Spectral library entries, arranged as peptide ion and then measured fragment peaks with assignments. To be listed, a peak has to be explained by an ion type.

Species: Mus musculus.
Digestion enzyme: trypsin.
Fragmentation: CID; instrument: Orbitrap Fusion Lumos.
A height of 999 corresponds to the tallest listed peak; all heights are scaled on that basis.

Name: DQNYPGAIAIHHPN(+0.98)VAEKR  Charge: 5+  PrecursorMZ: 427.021
244.094,175 "b2"
301.686,145 "y5^2"
363.527,122 "y9^3"
401.221,229 "y10^3"
407.726,135 "y7^2"
462.596,680 "y12^3"
486.275,475 "y13^3"
493.206,68 "a4"
505.283,999 "y14^3"
521.201,445 "b4"
537.633,714 "y15^3"
544.787,134 "y9^2"
602.365,119 "y5"
675.276,170 "b6"
746.313,229 "b7"
Reliability: secure